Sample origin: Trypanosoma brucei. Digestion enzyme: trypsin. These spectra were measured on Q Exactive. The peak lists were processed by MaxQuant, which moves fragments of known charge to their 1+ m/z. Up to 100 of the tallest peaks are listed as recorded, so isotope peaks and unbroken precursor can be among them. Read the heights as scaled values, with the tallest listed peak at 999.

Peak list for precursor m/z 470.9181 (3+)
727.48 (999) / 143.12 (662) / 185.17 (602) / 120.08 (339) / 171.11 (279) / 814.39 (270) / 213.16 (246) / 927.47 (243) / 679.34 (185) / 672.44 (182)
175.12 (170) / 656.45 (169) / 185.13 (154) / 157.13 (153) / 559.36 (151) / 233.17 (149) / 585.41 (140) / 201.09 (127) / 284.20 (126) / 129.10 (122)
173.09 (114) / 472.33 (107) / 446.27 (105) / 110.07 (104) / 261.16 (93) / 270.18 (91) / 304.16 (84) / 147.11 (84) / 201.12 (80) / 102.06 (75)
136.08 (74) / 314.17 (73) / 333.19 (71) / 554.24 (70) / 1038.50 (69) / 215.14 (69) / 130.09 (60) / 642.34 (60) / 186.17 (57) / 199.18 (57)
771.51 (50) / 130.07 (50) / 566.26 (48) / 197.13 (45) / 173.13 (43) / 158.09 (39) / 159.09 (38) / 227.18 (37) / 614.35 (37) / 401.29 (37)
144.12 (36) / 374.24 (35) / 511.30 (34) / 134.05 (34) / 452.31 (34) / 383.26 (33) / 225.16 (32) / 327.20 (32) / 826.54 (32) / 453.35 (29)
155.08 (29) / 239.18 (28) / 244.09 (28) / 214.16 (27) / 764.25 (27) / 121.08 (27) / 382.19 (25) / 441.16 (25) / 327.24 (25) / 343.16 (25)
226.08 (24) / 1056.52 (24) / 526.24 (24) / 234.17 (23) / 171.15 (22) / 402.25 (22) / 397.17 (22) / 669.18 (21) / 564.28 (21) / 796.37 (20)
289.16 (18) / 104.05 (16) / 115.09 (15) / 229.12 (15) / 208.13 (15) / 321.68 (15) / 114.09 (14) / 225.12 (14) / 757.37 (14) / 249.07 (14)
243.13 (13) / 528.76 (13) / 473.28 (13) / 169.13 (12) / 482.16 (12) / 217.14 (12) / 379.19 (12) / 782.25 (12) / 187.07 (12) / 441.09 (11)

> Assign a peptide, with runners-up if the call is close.
GLLAELGDMHLNK
Estimated confidence: high

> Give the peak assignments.
102.06  immonium E
104.05  immonium M
110.07  immonium H
129.10  y1-H2O
130.09  y1-NH3
143.12  a2
144.12  a2 isotope
147.11  y1
171.11  b2
261.16  y2
284.20  b3
314.17  int LAE
321.68  y5^2+
374.24  y3
379.19  y6^2+
382.19  int MHL
441.16  int GDMH
511.30  y4
528.76  y9^2+
564.28  y10^2+
642.34  y5
757.37  y6
796.37  y7-H2O
814.39  y7
927.47  y8
1038.50  y9-H2O
1056.52  y9

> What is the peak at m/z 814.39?
The identity of the m/z 814.39 peak is y7: the last 7 residues (GDMHLNK), charge 1+.

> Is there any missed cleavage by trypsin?
It has none.

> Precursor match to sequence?
Calc. m/z 470.9185, error -0.9 ppm.